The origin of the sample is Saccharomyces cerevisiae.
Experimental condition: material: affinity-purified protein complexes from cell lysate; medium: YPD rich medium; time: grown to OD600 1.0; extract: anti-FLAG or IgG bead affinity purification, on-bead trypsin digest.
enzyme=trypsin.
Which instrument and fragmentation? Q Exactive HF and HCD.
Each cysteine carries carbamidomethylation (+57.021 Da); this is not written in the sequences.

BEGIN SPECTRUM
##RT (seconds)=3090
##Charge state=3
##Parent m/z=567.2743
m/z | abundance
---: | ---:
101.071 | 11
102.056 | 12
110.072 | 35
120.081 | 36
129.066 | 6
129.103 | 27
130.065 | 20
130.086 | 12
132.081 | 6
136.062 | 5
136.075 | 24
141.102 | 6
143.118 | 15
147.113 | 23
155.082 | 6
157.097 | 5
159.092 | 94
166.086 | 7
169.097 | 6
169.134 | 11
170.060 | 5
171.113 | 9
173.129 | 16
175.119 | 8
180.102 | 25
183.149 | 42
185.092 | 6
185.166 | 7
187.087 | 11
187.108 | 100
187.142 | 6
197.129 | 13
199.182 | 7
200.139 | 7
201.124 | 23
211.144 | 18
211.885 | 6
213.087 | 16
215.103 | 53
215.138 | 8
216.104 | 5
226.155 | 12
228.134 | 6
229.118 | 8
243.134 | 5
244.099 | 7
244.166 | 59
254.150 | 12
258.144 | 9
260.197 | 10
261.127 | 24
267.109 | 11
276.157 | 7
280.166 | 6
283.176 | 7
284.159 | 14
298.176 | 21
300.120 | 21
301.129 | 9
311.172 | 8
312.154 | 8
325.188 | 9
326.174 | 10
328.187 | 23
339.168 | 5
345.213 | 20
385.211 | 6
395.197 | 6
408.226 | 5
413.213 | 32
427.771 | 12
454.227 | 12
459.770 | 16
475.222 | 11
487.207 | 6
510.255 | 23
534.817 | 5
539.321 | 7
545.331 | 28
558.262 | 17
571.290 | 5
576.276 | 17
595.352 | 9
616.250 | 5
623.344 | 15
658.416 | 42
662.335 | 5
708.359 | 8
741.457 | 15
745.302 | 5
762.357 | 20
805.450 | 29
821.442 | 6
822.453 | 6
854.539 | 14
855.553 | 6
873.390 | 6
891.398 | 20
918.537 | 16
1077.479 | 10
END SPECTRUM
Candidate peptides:
#1 PISPDLWEWYHEK	very high, 99%
Mods: none
Calculated monoisotopic mass: 1698.8042 Da
Share of listed intensity explained: 35%
Bonds covered: 10 of 12
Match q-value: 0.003
Source protein: Acetyl-coenzyme A synthetase 2 (ACS2, P52910)
Species: Saccharomyces cerevisiae
What each peak is:
m/z 102.056: immonium E
m/z 110.072: immonium H
m/z 129.103: y1-H2O
m/z 130.086: y1-NH3
m/z 136.075: immonium Y
m/z 147.113: y1
m/z 159.092: immonium W
m/z 183.149: a2
m/z 211.144: b2
m/z 258.144: y2-H2O
m/z 276.157: y2
m/z 280.166: b3-H2O
m/z 298.176: b3
m/z 300.120: int(SPD)
m/z 326.174: int(PDL)
m/z 413.213: y3
m/z 487.207: int(WYH)
m/z 510.255: b5
m/z 558.262: y4-H2O
m/z 576.276: y4
m/z 616.250: int(EWYH)
m/z 623.344: b6
m/z 762.357: y5
m/z 873.390: y6-H2O
m/z 891.398: y6
m/z 1077.479: y7